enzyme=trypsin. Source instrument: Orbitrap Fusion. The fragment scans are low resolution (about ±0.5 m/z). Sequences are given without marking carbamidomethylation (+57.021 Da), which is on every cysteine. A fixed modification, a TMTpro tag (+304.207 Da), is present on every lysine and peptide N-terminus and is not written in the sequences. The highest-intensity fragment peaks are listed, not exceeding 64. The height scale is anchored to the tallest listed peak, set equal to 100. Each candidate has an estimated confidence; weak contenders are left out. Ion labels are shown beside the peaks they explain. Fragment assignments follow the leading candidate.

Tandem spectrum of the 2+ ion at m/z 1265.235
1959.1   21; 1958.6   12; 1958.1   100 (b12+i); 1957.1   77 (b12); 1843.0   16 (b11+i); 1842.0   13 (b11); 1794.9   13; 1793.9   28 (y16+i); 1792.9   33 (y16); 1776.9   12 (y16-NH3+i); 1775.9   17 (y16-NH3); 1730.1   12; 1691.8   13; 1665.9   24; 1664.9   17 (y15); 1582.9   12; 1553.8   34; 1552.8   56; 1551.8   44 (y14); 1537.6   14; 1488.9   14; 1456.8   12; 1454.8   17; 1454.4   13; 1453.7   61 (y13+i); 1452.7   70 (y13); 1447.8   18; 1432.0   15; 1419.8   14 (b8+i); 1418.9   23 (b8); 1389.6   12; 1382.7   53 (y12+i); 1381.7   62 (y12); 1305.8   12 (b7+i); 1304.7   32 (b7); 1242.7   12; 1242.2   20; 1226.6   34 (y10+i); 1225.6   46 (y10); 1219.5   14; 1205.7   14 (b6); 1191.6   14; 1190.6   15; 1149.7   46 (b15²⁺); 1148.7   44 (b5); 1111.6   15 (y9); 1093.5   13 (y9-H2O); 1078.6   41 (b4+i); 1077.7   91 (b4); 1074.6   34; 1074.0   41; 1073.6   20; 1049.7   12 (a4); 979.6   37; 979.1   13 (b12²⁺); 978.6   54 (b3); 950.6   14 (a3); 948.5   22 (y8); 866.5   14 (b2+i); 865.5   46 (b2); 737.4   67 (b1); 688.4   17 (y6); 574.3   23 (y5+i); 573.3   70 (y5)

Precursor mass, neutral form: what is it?
Mass (neutral) 2528.455 Da, computed as (m/z − 1.00728) × 2.

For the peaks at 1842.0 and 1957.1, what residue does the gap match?
Observed difference: 115.1. Matching residue: aspartate (D). Residue mass: 115.0.

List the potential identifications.
1. KQIVAGVNYFLDVELGR: 0.99